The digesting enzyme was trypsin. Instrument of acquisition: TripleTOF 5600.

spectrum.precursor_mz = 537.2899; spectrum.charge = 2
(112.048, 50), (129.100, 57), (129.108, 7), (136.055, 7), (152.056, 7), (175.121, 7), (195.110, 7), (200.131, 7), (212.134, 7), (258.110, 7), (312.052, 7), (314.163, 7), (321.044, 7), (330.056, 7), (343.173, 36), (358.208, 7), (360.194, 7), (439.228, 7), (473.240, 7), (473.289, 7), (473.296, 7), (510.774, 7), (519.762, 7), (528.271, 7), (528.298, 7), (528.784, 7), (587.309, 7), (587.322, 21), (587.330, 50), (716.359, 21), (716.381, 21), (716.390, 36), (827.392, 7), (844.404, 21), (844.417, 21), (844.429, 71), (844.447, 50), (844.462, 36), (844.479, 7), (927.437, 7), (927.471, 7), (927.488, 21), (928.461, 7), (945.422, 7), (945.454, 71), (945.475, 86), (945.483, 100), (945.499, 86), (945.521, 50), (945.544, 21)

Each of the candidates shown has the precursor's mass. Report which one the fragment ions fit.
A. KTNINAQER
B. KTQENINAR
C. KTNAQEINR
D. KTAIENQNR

Answer: B
b and y ions matched to peaks: 4 for A, 9 for B, 4 for C and 4 for D.

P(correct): 99%
Matched peaks:
y(1) 175.121
y(3)-NH3 343.173
b(3) 358.208
y(3) 360.194
y(8)++ 473.240
y(4) 473.289
precursor-NH3++ 528.784
y(5) 587.322
y(6) 716.359
y(7)-NH3 827.392
y(7) 844.429
y(8)-H2O 927.471
y(8)-NH3 928.461
y(8) 945.475